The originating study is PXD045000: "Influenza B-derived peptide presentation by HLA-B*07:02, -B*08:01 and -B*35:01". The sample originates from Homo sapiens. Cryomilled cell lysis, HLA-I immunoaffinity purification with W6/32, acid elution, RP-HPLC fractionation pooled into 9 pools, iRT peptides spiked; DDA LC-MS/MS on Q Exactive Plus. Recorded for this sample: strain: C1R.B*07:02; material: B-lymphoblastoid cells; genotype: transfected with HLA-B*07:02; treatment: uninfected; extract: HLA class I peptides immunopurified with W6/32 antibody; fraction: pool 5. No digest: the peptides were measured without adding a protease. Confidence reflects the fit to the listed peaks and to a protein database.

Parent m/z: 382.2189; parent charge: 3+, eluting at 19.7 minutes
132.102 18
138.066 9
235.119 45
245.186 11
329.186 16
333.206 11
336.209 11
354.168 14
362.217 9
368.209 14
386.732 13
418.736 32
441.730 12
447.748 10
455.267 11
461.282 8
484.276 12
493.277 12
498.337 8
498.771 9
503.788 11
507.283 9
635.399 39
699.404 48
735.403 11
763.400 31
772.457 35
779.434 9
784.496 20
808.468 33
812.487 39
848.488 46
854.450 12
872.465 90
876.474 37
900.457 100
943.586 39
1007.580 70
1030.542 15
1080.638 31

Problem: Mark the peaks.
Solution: b7 900.457; a7 872.465; y8 1007.580; b6-CH4SO 699.404; b2 235.119; y8-CH4SO 943.586; b6 763.400; y1 132.102; b7-H2O²⁺ 441.730; y2 245.186; a6 735.403

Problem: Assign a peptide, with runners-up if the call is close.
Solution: HPKRPM(ox)HIL
Reliability: 99%

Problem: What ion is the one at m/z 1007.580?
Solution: m/z 1007.580 represents y8, namely the last 8 residues (PKRPMHIL), charge 1+.

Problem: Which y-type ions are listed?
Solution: y1, y2 and y8.

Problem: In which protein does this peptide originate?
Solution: U3 small nucleolar RNA-associated protein 4 homolog (UTP4, Q969X6), residues 589 to 597.